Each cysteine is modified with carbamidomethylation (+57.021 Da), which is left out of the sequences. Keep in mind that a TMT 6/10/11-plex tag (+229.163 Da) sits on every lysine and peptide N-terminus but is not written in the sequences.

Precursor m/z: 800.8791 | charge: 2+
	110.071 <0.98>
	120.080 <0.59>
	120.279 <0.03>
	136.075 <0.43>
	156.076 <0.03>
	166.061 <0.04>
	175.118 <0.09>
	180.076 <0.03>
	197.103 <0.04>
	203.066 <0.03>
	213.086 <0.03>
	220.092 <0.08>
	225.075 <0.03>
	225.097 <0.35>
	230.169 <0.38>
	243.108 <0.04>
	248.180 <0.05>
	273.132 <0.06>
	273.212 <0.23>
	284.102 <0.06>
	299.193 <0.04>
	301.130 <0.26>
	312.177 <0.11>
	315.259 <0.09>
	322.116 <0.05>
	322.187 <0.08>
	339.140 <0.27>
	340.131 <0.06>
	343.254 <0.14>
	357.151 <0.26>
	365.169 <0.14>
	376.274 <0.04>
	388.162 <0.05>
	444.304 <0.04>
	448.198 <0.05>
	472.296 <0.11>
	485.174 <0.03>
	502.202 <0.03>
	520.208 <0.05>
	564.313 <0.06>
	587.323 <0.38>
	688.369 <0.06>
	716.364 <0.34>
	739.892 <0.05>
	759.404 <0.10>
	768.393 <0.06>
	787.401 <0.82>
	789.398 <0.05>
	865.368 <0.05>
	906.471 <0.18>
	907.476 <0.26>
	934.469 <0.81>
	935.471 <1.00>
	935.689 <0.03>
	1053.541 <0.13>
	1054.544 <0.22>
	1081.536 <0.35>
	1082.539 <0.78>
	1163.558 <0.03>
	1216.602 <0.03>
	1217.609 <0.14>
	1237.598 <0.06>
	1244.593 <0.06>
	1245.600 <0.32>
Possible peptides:
- LEDEAFFYHSN (secure)
PTMs: only the fixed ones; Molecular formula: C71[13C]4H102N15[15N]O23; Calculated monoisotopic mass: 1599.7408 Da; Precursor mass error: +1.8 ppm; Intensity explained: 63%; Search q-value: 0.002; Neutral mass: 1599.744 Da; Peptide ends: one end was not made by the enzyme; Order not shown by the fragments: S10-N11
Fragment ions: 110.071 [imm H] | 120.080 [imm F] | 136.075 [imm Y] | 197.103 [internal-HS-CO] | 203.066 [y2-NH3] | 220.092 [y2] | 225.097 [internal-HS] | 230.169 [intact tag] | 273.132 [internal-YH-CO] | 301.130 [internal-YH] | 315.259 [a1] | 339.140 [y3-H2O] | 343.254 [b1] | 357.151 [y3] | 388.162 [internal-YHS] | 444.304 [a2] | 448.198 [internal-FYH] | 472.296 [b2] | 502.202 [y4-H2O] | 520.208 [y4] | 587.323 [b3] | 688.369 [a4] | 716.364 [b4] | 759.404 [a5] | 787.401 [b5] | 906.471 [a6] | 934.469 [b6] | 1053.541 [a7] | 1081.536 [b7] | 1216.602 [a8] | 1244.593 [b8]

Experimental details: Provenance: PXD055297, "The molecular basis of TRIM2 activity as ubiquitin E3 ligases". Species listed for the study: Homo sapiens and Mus musculus. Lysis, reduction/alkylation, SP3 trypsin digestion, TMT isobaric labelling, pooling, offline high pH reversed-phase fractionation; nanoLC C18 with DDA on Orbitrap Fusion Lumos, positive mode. Sample details: method: TMT isobaric labelling, high pH reversed-phase fractionation, nanoLC-MS/MS DDA; fraction: fraction 7. For digestion, trypsin was used. For these spectra the fragmentation method was HCD.